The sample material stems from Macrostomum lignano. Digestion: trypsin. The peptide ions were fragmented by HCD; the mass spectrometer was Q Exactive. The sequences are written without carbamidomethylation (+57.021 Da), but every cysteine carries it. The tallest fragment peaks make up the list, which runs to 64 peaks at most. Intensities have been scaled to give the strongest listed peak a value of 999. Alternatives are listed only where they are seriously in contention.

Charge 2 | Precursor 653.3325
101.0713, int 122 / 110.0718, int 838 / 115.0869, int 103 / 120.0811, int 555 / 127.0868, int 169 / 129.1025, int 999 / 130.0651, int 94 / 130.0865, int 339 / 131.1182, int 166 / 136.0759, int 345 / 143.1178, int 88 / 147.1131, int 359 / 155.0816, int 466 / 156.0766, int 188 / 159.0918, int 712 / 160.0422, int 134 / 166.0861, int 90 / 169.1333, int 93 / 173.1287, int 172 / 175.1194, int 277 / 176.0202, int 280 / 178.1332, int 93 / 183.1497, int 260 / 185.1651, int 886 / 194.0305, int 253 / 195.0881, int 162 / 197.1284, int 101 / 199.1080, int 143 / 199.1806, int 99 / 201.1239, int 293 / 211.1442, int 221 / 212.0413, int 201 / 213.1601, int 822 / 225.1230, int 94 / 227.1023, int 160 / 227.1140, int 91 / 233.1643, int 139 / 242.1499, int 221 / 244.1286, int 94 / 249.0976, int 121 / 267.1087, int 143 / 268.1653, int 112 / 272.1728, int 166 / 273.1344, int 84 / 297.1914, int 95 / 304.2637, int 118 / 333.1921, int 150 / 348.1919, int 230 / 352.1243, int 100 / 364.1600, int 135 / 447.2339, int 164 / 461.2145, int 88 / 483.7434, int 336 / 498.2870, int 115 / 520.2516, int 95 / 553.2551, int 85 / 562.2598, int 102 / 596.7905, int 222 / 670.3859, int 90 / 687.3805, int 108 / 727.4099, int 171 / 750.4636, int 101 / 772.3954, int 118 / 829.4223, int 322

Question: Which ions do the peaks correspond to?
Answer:
ion	m/z
y(1) +K	147.1131
y(2) +W	333.1921
y(3) +N	447.2339
y(4) +D	562.2598
y(6) +PL	772.3954
y(7) +G	829.4223
y(8)^2+ +H	483.7434
y(10)^2+ +PE	596.7905
b(2) +LP	211.1442
y(1)-18	129.1025
y(1)-17	130.0865
a(2)	183.1497
int(GPL)	268.1653
int(PEH)	364.1600
imm H	110.0718
imm W	159.0918

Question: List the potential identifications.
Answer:
  LPEHGPLDNWK (confidence 99%)